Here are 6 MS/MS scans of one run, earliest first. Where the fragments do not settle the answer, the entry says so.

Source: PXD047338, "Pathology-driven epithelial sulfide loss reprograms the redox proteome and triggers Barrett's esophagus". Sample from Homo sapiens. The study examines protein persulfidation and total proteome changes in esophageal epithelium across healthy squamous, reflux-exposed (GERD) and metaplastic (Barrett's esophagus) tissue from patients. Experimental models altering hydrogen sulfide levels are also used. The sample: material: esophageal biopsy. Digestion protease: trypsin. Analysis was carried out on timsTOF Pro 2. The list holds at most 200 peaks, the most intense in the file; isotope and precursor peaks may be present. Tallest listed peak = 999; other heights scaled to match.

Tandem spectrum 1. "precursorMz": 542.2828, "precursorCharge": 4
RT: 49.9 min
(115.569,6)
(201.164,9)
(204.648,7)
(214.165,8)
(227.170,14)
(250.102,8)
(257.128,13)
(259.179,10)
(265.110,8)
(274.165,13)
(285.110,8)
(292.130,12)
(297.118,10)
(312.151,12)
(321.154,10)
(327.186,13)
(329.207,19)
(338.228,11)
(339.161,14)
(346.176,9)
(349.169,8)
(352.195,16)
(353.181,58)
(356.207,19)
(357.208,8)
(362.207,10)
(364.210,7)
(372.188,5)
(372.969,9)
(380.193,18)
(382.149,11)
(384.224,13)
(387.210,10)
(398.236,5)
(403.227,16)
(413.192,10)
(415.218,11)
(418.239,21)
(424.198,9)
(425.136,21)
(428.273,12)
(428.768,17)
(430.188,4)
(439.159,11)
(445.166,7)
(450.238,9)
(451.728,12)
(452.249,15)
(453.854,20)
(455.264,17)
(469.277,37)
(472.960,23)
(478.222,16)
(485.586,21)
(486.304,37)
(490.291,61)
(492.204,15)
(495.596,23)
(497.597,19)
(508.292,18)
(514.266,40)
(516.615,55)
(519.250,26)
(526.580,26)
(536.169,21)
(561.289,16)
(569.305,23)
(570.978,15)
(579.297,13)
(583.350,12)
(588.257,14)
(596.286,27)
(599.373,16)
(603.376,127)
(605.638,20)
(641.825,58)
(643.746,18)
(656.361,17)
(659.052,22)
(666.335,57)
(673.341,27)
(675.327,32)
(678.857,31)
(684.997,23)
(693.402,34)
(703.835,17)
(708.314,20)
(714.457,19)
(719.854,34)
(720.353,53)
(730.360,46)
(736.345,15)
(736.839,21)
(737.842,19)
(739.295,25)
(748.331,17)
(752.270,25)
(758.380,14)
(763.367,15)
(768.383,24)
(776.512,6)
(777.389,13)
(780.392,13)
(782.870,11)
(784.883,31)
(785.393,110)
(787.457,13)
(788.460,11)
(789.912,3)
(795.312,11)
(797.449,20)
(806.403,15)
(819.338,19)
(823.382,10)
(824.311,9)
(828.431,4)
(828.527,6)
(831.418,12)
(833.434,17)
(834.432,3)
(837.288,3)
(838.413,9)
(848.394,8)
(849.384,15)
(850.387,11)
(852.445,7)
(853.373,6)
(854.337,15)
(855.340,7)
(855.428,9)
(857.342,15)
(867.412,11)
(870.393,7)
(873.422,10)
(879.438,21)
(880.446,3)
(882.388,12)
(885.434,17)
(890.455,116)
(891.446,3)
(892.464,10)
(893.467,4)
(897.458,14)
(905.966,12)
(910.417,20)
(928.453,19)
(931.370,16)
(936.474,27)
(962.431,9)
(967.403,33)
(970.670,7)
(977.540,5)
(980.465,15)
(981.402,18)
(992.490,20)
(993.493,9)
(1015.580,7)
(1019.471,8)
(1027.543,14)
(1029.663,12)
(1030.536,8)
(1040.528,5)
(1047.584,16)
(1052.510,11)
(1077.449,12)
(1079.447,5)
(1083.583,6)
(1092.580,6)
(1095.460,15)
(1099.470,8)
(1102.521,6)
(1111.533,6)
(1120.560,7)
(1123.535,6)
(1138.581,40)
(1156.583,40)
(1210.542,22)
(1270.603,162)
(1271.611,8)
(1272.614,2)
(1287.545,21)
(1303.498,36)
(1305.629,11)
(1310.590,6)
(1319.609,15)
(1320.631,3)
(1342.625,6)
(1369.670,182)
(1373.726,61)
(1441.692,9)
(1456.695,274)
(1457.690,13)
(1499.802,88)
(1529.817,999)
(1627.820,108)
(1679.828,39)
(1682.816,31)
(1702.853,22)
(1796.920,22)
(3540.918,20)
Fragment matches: 339.16 (b3-NH3+); 362.21 (y3+); 415.22 (int. ISVD); 424.20 (y11+++); 452.25 (b4-NH3+); 469.28 (b4+); 490.29 (y4+); 514.27 (y9++); 603.38 (y5+); 693.40 (b6-NH3+); 719.85 (y13-H2O++); 720.35 (y13-H2O++ isotope); 785.39 (y14++); 797.45 (b7+); 833.43 (y7+); 834.43 (y7+ isotope); 873.42 (y8-NH3+); 890.46 (y8+); 897.46 (y16-NH3++); 905.97 (y16++); 1270.60 (y11+); 1271.61 (y11+ isotope); 1272.61 (y11+ 2nd isotope); 1369.67 (y12+); 1456.70 (y13+); 1457.69 (y13+ isotope); 1679.83 (y15-H2O+)
Plausible peptides:
1) VQQLQISVDQHGDN(deam)LKNTK (confidence 98%)
Formula: C91H152N28O33
Calculated mass: 2165.1077 Da
Cleavages seen: 12 of 18
From protein: Keratin, type II cytoskeletal 4 (KRT4, P19013)

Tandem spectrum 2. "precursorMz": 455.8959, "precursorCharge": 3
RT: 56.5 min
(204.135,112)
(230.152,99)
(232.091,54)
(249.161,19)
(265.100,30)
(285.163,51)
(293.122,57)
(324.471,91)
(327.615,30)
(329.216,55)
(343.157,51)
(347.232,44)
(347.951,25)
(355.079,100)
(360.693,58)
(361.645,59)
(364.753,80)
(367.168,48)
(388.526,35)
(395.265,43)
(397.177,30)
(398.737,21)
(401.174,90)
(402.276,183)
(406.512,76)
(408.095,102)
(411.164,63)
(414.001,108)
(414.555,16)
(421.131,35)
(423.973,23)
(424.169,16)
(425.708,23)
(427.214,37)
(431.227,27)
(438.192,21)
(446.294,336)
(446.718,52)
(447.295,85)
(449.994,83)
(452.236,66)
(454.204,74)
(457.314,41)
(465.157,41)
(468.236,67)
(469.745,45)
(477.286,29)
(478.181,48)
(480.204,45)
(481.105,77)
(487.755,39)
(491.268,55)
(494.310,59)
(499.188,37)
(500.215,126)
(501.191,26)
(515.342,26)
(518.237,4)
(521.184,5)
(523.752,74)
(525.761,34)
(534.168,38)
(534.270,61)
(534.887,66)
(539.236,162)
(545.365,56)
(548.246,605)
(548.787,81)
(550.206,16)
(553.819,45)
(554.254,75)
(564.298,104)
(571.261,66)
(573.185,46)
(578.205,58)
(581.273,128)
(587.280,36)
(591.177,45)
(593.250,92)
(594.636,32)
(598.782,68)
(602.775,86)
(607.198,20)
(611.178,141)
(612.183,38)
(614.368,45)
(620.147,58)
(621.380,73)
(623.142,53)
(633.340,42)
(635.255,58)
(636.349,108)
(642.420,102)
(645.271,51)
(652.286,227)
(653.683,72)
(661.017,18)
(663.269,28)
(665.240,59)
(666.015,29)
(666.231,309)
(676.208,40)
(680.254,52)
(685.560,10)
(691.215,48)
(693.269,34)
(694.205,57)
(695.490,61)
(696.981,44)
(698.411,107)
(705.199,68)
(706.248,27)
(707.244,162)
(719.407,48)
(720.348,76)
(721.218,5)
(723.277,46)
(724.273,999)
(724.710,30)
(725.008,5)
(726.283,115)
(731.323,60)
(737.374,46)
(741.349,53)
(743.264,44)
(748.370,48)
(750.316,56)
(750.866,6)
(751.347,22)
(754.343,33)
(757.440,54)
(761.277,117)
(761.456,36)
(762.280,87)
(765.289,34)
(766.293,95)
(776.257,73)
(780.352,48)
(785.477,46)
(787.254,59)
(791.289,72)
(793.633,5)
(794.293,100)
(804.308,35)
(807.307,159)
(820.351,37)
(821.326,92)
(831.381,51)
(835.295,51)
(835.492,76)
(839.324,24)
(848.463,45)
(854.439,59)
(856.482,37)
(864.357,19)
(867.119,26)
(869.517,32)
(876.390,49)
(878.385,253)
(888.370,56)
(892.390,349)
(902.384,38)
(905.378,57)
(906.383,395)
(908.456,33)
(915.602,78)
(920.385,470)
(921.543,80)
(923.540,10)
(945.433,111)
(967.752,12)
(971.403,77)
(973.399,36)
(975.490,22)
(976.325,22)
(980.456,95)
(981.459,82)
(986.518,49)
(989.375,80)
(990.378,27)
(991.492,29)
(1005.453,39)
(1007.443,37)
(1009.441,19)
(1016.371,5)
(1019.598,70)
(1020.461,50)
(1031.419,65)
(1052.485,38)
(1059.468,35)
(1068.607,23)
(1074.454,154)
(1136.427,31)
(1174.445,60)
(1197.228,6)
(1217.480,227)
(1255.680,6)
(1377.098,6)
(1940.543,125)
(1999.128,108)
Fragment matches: 230.15 (y2-H2O+); 329.22 (y3-H2O+); 347.23 (y3+); 395.27 (int. PVVV); 446.29 (y4+); 447.30 (y4+ isotope); 480.20 (b4+); 545.37 (y5+); 642.42 (y6+); 706.25 (b6-H2O+); 707.24 (b6-NH3+); 724.27 (b6+); 757.44 (y7+); 804.31 (b7-NH3+); 821.33 (b7+); 902.38 (b8-H2O+); 920.39 (b8+); 1007.44 (y9-H2O+)
Plausible peptides:
1) LLNDEDPVVVTK with an aluminium ion in place of three protons (+23.958 Da); the site is not settled (confidence 40%)

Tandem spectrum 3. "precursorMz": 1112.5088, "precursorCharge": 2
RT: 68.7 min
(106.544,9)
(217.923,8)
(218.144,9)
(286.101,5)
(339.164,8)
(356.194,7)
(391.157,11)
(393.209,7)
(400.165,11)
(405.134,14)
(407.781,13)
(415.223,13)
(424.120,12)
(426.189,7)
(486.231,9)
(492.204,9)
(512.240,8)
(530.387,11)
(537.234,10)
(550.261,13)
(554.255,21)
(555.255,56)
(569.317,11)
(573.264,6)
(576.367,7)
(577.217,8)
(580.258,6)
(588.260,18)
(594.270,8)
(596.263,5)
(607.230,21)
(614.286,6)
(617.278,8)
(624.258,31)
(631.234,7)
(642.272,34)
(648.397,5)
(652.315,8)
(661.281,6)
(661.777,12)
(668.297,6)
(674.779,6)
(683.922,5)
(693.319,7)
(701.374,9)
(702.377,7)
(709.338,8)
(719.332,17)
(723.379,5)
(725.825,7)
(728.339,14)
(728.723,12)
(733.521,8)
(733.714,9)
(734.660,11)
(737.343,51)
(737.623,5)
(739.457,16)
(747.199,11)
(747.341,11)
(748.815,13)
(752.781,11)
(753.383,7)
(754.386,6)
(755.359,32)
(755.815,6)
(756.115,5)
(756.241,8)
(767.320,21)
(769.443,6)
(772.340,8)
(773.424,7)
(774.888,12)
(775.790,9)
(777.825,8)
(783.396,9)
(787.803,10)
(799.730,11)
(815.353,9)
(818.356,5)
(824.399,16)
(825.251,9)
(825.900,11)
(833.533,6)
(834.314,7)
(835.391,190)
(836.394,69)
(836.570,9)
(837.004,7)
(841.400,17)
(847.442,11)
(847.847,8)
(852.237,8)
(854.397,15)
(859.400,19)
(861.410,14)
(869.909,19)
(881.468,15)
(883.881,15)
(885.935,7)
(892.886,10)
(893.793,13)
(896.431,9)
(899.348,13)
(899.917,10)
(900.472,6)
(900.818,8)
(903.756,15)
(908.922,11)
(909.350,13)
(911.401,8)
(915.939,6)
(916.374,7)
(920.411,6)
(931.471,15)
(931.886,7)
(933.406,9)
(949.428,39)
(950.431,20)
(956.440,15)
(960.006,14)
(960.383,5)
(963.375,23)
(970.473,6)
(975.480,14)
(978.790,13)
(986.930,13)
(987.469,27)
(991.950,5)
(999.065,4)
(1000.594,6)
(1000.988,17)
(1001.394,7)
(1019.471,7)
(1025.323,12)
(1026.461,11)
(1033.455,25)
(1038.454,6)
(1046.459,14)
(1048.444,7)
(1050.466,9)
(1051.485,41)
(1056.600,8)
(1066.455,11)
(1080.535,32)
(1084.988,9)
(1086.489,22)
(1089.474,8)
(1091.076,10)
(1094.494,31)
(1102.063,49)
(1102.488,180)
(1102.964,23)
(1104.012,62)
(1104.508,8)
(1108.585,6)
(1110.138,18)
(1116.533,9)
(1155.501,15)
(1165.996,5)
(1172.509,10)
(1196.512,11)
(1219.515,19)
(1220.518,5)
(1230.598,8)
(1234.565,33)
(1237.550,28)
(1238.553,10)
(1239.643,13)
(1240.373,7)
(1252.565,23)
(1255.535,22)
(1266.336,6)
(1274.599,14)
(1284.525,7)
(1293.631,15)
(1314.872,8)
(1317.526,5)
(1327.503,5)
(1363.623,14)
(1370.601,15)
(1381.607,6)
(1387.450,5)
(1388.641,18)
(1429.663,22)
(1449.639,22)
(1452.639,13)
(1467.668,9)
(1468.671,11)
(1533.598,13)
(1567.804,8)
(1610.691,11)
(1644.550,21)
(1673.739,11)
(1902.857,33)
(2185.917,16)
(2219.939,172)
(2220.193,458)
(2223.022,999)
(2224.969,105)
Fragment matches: 339.16 (b3-NH3+); 356.19 (b3+); 426.19 (b4-NH3+); 550.26 (y5+); 554.26 (b5-H2O+); 642.27 (b6-NH3+); 755.36 (b7-NH3+); 818.36 (y8-NH3+); 835.39 (y8+); 836.39 (y8+ isotope); 841.40 (b8-H2O+); 859.40 (b8+); 933.41 (y9-NH3+); 987.47 (b9+); 991.95 (y18++); 1033.46 (y10-H2O+); 1051.49 (y10+); 1104.01 (parent-NH3++); 1104.51 (parent-NH3++ isotope); 1219.52 (y11-H2O+); 1220.52 (y11-H2O+ isotope); 1237.55 (y11+); 1238.55 (y11+ isotope); 1274.60 (b11+); 1388.64 (y13-CH4SO+); 1452.64 (y13+); 1468.67 (b13-H2O+)
Plausible peptides:
1) QLNSESLSQWTN(deam)PSTM(ox)ANAK (confidence 80%)

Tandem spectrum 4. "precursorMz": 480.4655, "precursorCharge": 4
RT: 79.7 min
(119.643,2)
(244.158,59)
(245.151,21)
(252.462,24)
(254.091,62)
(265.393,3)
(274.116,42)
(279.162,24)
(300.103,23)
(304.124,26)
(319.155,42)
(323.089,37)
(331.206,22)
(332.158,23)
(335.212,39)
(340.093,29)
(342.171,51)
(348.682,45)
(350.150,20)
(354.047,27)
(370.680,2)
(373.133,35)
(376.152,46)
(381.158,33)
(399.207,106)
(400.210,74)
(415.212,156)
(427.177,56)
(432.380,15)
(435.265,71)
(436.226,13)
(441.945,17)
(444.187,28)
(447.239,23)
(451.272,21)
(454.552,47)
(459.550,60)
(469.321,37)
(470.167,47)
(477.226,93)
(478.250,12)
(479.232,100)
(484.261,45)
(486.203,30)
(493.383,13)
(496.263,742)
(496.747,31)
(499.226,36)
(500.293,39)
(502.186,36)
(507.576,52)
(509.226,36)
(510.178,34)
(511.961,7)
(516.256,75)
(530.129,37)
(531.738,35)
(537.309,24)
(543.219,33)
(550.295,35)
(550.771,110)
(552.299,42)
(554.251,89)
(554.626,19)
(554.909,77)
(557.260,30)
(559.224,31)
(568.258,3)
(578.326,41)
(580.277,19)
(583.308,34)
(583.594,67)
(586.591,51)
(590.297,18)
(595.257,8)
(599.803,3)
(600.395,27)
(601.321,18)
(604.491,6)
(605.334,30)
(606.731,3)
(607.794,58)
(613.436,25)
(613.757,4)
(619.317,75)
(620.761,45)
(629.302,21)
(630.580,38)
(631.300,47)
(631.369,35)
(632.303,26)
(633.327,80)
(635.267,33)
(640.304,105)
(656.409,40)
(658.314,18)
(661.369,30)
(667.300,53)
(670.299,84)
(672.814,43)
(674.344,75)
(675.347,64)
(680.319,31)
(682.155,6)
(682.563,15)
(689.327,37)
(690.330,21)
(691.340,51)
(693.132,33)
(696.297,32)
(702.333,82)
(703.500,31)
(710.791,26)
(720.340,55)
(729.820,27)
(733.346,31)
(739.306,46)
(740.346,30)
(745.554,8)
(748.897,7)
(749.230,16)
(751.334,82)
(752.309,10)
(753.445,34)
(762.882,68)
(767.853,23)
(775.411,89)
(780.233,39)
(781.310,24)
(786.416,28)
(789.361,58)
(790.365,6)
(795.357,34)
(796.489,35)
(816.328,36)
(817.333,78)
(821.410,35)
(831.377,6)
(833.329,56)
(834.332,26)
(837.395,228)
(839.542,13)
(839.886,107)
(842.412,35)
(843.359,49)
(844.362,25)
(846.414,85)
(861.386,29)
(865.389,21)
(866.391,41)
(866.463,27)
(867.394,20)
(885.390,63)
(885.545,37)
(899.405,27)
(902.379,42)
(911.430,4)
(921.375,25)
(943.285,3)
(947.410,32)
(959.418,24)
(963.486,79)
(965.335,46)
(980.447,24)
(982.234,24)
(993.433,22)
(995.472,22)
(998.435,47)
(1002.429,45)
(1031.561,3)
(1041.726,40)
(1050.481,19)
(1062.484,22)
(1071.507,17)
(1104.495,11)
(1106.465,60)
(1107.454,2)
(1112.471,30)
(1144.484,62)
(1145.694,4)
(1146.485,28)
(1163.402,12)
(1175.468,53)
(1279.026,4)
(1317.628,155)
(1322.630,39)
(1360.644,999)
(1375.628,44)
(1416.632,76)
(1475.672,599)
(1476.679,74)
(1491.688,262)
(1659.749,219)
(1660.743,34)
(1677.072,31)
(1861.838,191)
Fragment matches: nothing assigned
Plausible peptides: no reliable match

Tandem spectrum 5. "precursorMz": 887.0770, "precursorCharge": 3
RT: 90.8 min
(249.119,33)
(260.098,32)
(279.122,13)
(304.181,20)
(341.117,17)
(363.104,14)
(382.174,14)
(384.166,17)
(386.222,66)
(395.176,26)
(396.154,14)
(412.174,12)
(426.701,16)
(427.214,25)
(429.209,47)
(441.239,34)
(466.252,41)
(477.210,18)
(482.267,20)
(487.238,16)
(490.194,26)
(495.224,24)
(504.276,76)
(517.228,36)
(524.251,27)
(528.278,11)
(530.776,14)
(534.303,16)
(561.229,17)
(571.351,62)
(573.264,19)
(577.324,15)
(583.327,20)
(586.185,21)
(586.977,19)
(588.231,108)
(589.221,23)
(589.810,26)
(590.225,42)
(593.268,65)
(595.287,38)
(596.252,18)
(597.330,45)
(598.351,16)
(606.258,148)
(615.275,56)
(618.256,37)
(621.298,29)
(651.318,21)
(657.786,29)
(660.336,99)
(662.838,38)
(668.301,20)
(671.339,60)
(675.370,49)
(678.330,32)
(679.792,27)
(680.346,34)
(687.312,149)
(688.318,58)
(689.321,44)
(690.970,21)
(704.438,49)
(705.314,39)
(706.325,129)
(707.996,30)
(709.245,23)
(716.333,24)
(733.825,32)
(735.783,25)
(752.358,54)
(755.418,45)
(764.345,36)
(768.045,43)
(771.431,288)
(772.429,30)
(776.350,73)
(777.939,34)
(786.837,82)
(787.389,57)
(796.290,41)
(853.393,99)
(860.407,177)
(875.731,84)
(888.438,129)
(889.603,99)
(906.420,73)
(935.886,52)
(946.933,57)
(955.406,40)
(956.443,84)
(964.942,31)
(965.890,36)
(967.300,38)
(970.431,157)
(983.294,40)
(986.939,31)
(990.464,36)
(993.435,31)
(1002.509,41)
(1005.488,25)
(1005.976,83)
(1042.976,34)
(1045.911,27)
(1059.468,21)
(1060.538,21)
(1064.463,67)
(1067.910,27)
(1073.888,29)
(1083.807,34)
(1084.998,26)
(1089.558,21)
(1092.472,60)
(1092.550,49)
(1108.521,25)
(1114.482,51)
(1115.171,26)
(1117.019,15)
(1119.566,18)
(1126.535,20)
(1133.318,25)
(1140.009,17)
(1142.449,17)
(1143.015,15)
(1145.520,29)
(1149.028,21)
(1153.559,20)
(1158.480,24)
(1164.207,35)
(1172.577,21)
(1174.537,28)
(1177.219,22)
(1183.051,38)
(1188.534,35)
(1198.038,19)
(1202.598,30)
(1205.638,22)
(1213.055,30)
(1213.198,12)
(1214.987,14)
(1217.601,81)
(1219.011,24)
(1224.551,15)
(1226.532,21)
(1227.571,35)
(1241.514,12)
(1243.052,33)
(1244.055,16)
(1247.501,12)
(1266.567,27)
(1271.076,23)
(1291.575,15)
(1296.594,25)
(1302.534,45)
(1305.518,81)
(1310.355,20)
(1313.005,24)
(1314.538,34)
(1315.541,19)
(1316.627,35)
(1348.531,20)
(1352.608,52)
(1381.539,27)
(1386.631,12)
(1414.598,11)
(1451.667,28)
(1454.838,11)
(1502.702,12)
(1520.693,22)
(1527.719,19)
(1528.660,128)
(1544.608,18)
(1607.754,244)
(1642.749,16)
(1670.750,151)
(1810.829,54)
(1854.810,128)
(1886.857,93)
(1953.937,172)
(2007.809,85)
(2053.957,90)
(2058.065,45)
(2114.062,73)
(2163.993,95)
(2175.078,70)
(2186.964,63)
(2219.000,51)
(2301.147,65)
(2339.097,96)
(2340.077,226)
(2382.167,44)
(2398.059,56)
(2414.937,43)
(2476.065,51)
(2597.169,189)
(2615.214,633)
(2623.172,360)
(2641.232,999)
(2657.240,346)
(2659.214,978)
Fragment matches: nothing assigned
Plausible peptides: unidentified

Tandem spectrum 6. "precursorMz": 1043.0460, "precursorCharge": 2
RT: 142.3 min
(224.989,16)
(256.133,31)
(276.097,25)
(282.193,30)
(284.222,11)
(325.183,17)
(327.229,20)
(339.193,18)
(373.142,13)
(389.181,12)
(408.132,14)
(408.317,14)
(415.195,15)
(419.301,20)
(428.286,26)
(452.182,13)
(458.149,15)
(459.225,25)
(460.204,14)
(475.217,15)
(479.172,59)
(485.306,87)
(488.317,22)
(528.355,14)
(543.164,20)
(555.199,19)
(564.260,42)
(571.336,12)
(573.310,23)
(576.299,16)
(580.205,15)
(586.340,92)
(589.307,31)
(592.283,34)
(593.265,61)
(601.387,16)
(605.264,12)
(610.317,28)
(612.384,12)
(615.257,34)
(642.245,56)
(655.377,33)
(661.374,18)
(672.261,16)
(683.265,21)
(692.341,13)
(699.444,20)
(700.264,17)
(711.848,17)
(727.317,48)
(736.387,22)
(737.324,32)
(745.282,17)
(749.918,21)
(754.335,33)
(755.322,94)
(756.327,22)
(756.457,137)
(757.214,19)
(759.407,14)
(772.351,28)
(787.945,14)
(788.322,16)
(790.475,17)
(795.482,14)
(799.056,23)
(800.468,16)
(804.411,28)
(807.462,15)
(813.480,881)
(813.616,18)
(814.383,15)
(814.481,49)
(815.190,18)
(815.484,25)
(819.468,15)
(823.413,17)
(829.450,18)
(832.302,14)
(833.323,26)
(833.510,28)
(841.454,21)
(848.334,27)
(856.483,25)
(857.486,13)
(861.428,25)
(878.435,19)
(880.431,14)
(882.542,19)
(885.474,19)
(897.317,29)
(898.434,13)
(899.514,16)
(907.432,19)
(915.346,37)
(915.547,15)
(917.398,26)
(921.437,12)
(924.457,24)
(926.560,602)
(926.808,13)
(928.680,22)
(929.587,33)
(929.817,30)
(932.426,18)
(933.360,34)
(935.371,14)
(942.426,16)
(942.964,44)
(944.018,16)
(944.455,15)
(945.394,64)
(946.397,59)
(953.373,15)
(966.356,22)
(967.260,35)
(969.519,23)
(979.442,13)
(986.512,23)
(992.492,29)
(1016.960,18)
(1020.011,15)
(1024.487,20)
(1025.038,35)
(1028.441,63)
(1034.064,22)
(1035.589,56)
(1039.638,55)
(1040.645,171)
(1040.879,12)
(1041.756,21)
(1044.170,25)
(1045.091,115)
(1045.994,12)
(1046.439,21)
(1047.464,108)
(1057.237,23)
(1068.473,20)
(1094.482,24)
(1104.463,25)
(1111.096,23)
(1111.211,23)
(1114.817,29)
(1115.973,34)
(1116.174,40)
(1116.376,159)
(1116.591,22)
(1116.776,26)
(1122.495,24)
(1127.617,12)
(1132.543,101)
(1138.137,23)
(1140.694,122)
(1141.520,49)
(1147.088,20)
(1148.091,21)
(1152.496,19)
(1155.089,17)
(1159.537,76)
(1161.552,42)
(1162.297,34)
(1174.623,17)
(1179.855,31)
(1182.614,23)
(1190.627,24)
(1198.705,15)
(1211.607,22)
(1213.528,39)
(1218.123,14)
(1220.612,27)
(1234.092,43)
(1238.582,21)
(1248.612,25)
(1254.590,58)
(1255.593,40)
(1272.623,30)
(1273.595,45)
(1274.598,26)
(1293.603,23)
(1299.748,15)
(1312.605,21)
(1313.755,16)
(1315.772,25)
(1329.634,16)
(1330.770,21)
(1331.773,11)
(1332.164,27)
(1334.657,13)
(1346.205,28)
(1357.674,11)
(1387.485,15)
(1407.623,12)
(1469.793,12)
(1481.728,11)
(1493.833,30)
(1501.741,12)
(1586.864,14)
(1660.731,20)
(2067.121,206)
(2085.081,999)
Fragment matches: 428.29 (y4+); 479.17 (int. SFDE); 485.31 (y5+); 699.44 (y7+); 755.32 (b6+); 756.33 (b6+ isotope); 756.46 (y8+); 813.48 (y9+); 814.48 (y9+ isotope); 815.48 (y9+ 2nd isotope); 917.40 (a7+); 926.56 (y10+); 945.39 (b7+); 946.40 (b7+ isotope); 986.51 (y18++); 1028.44 (b8-H2O+); 1039.64 (y11+); 1046.44 (b8+); 1140.69 (y12+); 1141.52 (b9-H2O+); 1159.54 (b9+); 1254.59 (b10-H2O+); 1255.59 (b10-H2O+ isotope); 1272.62 (b10+); 1313.76 (y13-NH3+); 1329.63 (b11+); 1330.77 (y13+); 1331.77 (y13+ isotope); 1481.73 (b13-H2O+); 1493.83 (y14+); 2085.08 (parent+)
Plausible peptides:
1) ISFDEYW(kyn)TLIGGITGPIAK (confidence 90%)
Formula: C98H149N21O29
Calculated mass: 2084.0830 Da
Cleavages seen: 11 of 18
From protein: Protein S100-A16 (S100A16, Q96FQ6)